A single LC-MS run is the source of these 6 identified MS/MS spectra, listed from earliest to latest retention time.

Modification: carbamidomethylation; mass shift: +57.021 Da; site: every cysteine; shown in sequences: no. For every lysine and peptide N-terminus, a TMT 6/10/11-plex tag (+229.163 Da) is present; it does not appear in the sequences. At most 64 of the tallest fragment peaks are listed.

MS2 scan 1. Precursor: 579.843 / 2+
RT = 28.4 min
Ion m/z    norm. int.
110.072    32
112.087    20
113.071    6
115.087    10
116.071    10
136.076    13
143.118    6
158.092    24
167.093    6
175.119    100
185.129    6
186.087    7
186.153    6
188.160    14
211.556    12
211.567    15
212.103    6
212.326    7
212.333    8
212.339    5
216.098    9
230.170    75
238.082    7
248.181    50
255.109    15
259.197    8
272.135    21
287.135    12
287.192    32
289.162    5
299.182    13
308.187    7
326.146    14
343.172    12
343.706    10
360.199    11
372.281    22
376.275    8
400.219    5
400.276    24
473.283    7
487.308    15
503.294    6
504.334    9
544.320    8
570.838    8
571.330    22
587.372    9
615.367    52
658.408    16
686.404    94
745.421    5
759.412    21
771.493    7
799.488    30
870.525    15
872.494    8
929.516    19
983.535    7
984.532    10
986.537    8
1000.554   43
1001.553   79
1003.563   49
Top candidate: GISQAIANR (99%)
Intensity explained: 58%
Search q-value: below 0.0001
Fragment annotation: y1 at 175.119 | y2 at 289.162 | y3 at 360.199 | y4 at 473.283 | y5 at 544.320 | y7 at 759.412 | y8 at 872.494 | b1 at 287.192 | b2 at 400.276 | b3 at 487.308 | b4 at 615.367 | b5 at 686.404 | b6 at 799.488 | b7 at 870.525 | y1-NH3 at 158.092 | y2-NH3 at 272.135 | y3-NH3 at 343.172 | a1 at 259.197 | a2 at 372.281 | a4 at 587.372 | a5 at 658.408 | a6 at 771.493 | prec-H2O^2+ at 570.838 | prec-NH3^2+ at 571.330 | int(AI) at 185.129 | int(AN) at 186.087 | int(SQ) at 216.098 | int(SQA) at 287.135 | int(ISQA) at 400.219 | R-NH3 immonium at 112.087 | tag ion at 230.170

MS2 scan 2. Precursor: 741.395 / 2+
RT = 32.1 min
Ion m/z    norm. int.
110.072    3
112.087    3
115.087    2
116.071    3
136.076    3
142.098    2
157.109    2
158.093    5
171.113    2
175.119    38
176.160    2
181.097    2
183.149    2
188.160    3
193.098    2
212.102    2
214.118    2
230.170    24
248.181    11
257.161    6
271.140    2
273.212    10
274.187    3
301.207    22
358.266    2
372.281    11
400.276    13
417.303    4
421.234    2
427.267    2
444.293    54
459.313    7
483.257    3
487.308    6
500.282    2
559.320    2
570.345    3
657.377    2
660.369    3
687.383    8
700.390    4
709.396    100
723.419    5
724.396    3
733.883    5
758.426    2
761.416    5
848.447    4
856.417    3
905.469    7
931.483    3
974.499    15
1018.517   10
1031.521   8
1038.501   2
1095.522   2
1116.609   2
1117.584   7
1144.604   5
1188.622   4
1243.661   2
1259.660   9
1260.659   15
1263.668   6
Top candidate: AVSM(ox)STTDGLVR (99%)
Intensity explained: 77%
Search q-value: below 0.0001
Protein: ATP synthase subunit beta (atpD, Q31KS4)
Fragment annotation: y1 at 175.119 | y2 at 274.187 | y4 at 444.293 | y5 at 559.320 | y6 at 660.369 | y7 at 761.416 | y8 at 848.447 | b1 at 301.207 | b2 at 400.276 | b3 at 487.308 | b8 at 1038.501 | b9 at 1095.522 | y1-H2O at 157.109 | y1-NH3 at 158.093 | y2-NH3 at 257.161 | y4-NH3 at 427.267 | y9-CH4SO at 931.483 | y10-CH4SO at 1018.517 | y11-CH4SO at 1117.584 | b4-CH4SO at 570.345 | b5-CH4SO at 657.377 | b6-CH4SO at 758.426 | b7-H2O at 905.469 | b8-CH4SO at 974.499 | b9-CH4SO at 1031.521 | b10-CH4SO at 1144.604 | a1 at 273.212 | a2 at 372.281 | a3 at 459.313 | prec-CH4SO^2+ at 709.396 | R-NH3 immonium at 112.087 | tag ion at 230.170

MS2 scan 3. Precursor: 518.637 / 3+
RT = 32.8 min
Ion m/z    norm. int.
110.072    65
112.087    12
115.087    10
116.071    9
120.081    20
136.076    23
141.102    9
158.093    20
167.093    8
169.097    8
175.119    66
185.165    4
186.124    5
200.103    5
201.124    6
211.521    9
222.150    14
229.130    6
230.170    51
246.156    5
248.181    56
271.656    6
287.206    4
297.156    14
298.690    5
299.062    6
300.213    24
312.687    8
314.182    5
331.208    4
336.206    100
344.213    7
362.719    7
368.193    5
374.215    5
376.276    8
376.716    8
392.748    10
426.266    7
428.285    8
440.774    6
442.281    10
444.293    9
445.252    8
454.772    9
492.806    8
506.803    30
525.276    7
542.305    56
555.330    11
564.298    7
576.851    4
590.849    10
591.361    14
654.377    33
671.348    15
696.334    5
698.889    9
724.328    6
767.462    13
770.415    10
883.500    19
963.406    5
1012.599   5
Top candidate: GRLDLVEPAQAR (99%)
Intensity explained: 59%
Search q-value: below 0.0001
Protein: TIGR04376 family protein (Synpcc7942_1701, Q31MI8)
Fragment annotation: y1 at 175.119 | y2 at 246.156 | y3 at 374.215 | y4 at 445.252 | y5 at 542.305 | y5^2+ at 271.656 | y6 at 671.348 | y7 at 770.415 | y8 at 883.500 | b2^2+ at 222.150 | b4^2+ at 336.206 | b5^2+ at 392.748 | b6^2+ at 442.281 | b7 at 1012.599 | b7^2+ at 506.803 | b8^2+ at 555.330 | b9^2+ at 590.849 | y1-NH3 at 158.093 | y2-NH3 at 229.130 | y5-NH3 at 525.276 | b2-NH3 at 426.266 | b4-NH3 at 654.377 | b5-NH3 at 767.462 | int(PA-CO) at 141.102 | int(PA) at 169.097 | int(AQ) at 200.103 | int(PAQ) at 297.156 | int(PAQA) at 368.193 | R-NH3 immonium at 112.087 | tag ion at 230.170
Probable co-eluting peptide: NYGCTHFIVGR, charge 3, m/z 518.27; its peaks: y3 at 331.208 | y4 at 444.293 | b3 at 564.298 | y5 at 591.361 | b4 at 724.328

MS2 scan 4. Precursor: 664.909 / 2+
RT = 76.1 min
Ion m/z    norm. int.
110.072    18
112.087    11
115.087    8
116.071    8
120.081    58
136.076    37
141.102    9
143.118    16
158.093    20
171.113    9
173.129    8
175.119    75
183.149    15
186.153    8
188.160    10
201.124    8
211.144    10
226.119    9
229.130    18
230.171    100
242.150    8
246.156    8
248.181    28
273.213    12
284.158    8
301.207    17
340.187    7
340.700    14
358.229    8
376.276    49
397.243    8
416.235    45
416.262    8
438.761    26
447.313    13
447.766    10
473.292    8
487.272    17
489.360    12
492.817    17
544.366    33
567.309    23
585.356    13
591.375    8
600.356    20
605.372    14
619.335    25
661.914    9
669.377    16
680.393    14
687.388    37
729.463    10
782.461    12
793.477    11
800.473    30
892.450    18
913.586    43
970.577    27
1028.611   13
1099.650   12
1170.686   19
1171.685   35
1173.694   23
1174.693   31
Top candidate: ADALSLIGIAR (99%)
Intensity explained: 43%
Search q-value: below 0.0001
Fragment annotation: y1 at 175.119 | y2 at 246.156 | y4 at 416.262 | y7 at 729.463 | y9 at 913.586 | y10 at 1028.611 | b1 at 301.207 | b2 at 416.235 | b3 at 487.272 | b4 at 600.356 | b5 at 687.388 | b6 at 800.473 | b8 at 970.577 | y1-NH3 at 158.093 | y2-NH3 at 229.130 | b5-H2O at 669.377 | b6-H2O at 782.461 | a1 at 273.213 | int(GIA) at 242.150 | R-NH3 immonium at 112.087 | tag ion at 230.171

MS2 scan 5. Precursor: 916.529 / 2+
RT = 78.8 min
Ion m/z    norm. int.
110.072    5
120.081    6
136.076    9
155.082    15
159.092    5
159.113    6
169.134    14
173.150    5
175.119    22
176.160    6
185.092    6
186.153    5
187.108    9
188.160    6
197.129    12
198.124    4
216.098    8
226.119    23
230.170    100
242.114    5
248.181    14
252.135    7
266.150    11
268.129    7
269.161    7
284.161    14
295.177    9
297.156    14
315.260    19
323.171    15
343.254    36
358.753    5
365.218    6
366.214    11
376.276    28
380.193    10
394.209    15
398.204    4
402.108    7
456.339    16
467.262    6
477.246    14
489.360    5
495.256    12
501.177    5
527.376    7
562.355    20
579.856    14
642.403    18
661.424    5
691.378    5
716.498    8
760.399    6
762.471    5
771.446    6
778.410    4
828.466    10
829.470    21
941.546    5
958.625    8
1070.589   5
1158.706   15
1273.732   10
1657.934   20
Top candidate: LIADEGIETVWK (99%)
Intensity explained: 37%
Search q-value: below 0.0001
Fragment annotation: y1 at 376.276 | y2 at 562.355 | y3 at 661.424 | y4 at 762.471 | b1 at 343.254 | b2 at 456.339 | b3 at 527.376 | b4 at 642.403 | b5 at 771.446 | b6 at 828.466 | b7 at 941.546 | b8 at 1070.589 | a1 at 315.260 | W immonium at 159.092 | tag ion at 230.170

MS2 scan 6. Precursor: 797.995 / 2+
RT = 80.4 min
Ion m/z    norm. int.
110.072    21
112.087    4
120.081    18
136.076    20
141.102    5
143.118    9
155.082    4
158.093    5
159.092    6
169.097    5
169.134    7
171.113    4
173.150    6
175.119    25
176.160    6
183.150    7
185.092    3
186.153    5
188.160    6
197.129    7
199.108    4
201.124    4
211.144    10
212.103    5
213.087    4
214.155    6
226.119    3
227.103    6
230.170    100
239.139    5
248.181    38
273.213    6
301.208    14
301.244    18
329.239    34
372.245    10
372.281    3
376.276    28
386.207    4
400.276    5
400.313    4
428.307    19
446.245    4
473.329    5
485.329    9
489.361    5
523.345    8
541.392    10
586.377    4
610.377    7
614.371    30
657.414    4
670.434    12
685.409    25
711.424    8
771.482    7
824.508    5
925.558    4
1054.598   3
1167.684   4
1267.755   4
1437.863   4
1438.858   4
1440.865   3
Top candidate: VVLETLTSFK (99%)
Intensity explained: 43%
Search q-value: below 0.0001
Protein: Delta-aminolevulinic acid dehydratase (hemB, P43087)
Fragment annotation: y1 at 376.276 | y2 at 523.345 | y3 at 610.377 | y4 at 711.424 | y5 at 824.508 | y6 at 925.558 | y7 at 1054.598 | y8 at 1167.684 | b1 at 329.239 | b2 at 428.307 | b3 at 541.392 | b4 at 670.434 | b5 at 771.482 | a1 at 301.244 | a2 at 400.313 | F immonium at 120.081 | tag ion at 230.170

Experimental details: The sample originates from Synechococcus elongatus PCC 7942 = FACHB-805. Sample details: strain: PCC 7942. The protein sample was treated with trypsin for digestion. MS used: Q Exactive HF.